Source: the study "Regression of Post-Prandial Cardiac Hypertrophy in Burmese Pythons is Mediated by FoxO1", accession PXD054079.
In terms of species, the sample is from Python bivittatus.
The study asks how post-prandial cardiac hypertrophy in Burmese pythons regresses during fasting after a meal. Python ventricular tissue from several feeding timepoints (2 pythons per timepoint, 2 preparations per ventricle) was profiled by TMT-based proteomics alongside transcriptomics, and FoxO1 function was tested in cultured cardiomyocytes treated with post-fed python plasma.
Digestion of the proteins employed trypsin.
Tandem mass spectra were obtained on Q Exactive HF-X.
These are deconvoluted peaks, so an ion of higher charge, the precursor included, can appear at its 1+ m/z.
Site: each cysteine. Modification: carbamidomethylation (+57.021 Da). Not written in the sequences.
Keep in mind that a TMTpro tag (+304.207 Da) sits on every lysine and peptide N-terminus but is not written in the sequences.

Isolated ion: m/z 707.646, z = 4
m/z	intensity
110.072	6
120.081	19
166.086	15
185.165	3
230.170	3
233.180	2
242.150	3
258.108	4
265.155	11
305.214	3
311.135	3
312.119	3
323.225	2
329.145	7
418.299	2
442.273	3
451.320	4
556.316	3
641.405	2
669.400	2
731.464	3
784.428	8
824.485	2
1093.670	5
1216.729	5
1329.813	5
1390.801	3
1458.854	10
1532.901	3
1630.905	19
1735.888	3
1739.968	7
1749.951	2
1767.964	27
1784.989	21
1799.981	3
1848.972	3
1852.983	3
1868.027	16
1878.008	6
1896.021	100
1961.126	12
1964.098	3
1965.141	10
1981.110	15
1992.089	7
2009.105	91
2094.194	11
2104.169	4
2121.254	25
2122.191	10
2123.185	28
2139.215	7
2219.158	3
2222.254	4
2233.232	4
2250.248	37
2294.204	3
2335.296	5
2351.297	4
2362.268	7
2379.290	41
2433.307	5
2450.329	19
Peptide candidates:
1. HNIDKLEGDHQLIQEALVF - secure, 99%
Modifications: only the fixed ones; Chemical formula: C115[13C]14H205N29[15N]4O37; Matched intensity: 77%; Protein match: Alpha-actinin-2 (LOC103049266, A0A9F2WJN7); Position in protein: 618-636; Precursor neutral mass: 2826.555 Da; Specificity: one end was not made by the enzyme
Peak assignments:
110.072 → immonium H
120.081 → immonium F
166.086 → y1
242.150 → int QL
258.108 → int QE
265.155 → y2
305.214 → cleaved tag
311.135 → int QEA-H2O
329.145 → int QEA
442.273 → b1
556.316 → b2
641.405 → a3
669.400 → b3
784.428 → b4
1216.729 → b5
1329.813 → b6
1458.854 → b7
1630.905 → b9
1739.968 → a10
1749.951 → b10-H2O
1767.964 → b10
1868.027 → a11
1878.008 → b11-H2O
1896.021 → b11
1981.110 → a12
1992.089 → b12-NH3
2009.105 → b12
2094.194 → a13
2104.169 → b13-H2O
2122.191 → b13
2222.254 → a14
2233.232 → b14-NH3
2250.248 → b14
2351.297 → a15
2362.268 → b15-NH3
2379.290 → b15
2433.307 → b16-NH3
2450.329 → b16